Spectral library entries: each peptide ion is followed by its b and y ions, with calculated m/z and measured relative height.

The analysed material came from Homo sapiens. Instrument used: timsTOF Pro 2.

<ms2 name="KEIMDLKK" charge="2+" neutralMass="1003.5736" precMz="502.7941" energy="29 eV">
<Mz>258.145 275.208 371.229 502.269 503.319 617.296 634.359 730.380 747.443 858.475 876.486</Mz>
<rel_int>33.2 100.0 54.0 42.6 50.0 42.6 61.4 85.2 36.1 40.1 38.1</rel_int>
<ion>"b2" "y2" "b3" "b4" "y4" "b5" "y5" "b6" "y6" "b7" "y7"</ion>
</ms2>

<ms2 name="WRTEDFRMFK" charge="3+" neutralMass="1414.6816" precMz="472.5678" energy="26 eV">
<Mz>343.188 364.699 496.241 537.258 573.278 581.323 615.308 635.295 688.305 843.418 1122.515</Mz>
<rel_int>63.8 88.1 85.0 100.0 53.1 40.0 65.0 50.0 74.4 37.5 5.6</rel_int>
<ion>"b2" "y5++" "b7++" "y8++" "b4" "y4" "y9++" "b9++" "b5" "y6" "b8"</ion>
</ms2>

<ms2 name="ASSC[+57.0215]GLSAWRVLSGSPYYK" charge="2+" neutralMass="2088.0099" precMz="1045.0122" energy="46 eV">
<Mz>570.292 1013.530 1076.494 1288.647 1375.679 1432.700 1519.732</Mz>
<rel_int>61.3 100.0 49.6 9.9 39.6 58.5 42.3</rel_int>
<ion>"y4" "y9" "b10" "b12" "b13" "b14" "b15"</ion>
</ms2>

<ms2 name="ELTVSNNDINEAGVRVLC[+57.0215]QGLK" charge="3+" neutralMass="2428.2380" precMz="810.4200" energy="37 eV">
<Mz>243.134 344.182 443.250 530.282 565.329 718.392 722.390 758.368 778.932 817.460 836.446 873.395 893.467 950.489 973.561 986.479 994.005 1043.539 1072.630 1085.531 1094.063 1129.651 1443.774</Mz>
<rel_int>42.7 7.2 34.4 15.1 45.3 39.6 83.0 56.6 41.9 44.5 73.6 21.5 21.1 38.9 30.6 21.5 100.0 29.1 14.3 34.7 47.9 18.1 30.2</rel_int>
<ion>"b2" "b3" "b4" "b5" "y10++" "y6" "y13++" "b7" "y14++" "y7" "y15++" "b8" "y16++" "y17++" "y8" "b9" "y18++" "y19++" "y9" "b20++" "y20++" "y10" "y13"</ion>
</ms2>

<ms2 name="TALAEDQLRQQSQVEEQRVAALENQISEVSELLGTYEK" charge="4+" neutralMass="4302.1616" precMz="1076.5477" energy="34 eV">
<Mz>439.219 540.266 597.288 710.372 823.456 952.499 1039.531 1138.599 1176.599</Mz>
<rel_int>44.4 93.3 91.1 54.4 68.9 50.0 53.3 45.6 100.0</rel_int>
<ion>"y3" "y4" "y5" "y6" "y7" "y8" "y9" "y10" "b21++"</ion>
</ms2>